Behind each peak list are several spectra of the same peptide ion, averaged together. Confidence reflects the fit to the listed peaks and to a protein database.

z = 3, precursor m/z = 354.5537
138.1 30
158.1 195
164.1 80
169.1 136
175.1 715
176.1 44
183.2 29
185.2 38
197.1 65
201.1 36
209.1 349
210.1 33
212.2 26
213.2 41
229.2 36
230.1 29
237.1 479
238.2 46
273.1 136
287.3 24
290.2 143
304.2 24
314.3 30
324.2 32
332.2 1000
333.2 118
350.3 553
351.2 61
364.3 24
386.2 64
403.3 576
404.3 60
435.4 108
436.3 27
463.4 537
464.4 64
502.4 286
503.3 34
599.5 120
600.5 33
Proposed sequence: HVLLPVLDR
P(correct): 99%
Calculated mass: 1060.6393 Da
Intensity explained: 84%
Backbone bonds with an ion: 7 of 8
Ions assigned: [(175.1, "y1"), (290.2, "y2"), (403.3, "y3"), (502.4, "y4"), (599.5, "y5"), (237.1, "b2"), (350.3, "b3"), (463.4, "b4"), (158.1, "y1-NH3"), (273.1, "y2-NH3"), (386.2, "y3-NH3"), (332.2, "b3-H2O"), (209.1, "a2"), (435.4, "b8-H2O 2+ or a4"), (351.2, "b3 isotope"), (464.4, "b4 isotope"), (503.3, "y4 isotope"), (600.5, "y5 isotope")]

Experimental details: The sample derives from Zea mays. Fragmentation | HCD. Fragment m/z values are accurate only to about 0.5.